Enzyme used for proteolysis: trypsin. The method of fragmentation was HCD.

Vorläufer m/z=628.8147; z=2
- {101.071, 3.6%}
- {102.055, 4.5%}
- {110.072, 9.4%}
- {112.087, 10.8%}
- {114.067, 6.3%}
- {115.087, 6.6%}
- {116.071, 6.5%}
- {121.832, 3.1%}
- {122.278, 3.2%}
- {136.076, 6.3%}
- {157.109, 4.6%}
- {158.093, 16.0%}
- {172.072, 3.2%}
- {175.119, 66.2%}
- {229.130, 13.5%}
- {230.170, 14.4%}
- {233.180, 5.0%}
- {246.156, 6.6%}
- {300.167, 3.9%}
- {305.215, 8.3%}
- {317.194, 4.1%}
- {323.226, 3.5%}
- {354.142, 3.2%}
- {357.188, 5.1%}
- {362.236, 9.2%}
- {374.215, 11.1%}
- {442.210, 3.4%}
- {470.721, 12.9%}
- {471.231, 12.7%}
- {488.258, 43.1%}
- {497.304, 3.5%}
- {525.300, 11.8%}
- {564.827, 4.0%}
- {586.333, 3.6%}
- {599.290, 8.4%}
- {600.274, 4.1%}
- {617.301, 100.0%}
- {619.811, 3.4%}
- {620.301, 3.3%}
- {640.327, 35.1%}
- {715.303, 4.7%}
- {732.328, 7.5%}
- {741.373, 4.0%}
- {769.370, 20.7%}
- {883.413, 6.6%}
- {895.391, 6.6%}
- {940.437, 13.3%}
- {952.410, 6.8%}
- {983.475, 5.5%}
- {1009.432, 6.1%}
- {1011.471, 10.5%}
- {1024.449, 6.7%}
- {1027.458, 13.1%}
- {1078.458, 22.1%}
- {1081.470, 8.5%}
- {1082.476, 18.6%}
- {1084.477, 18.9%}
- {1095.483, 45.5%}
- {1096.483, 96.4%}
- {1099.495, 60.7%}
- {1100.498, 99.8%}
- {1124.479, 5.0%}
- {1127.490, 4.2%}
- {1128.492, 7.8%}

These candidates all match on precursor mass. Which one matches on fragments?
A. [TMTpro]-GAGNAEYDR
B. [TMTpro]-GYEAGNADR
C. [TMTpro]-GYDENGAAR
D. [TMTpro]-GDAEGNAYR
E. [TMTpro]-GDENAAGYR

The answer is C. Series b and y, matched ions: 3 for A, 5 for B, 15 for C, 3 for D and 3 for E.

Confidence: 99%
Fragment assignments: 102.055 imm(E), 112.087 imm(R-NH3), 136.076 imm(Y), 157.109 y1-H2O, 158.093 y1-NH3, 172.072 internal NG, 175.119 y1, 229.130 y2-NH3, 246.156 y2, 300.167 y3-NH3, 305.215 whole tag, 317.194 y3, 357.188 y4-NH3, 362.236 b1, 374.215 y4, 471.231 y5-NH3, 488.258 y5, 497.304 a2, 525.300 b2, 599.290 y6-H2O, 600.274 y6-NH3, 617.301 y6, 619.811 prec-H2O++, 620.301 prec-NH3++, 640.327 b3, 715.303 y7-NH3, 732.328 y7, 741.373 a4, 769.370 b4, 883.413 b5, 895.391 y8, 940.437 b6, 983.475 a7, 1011.471 b7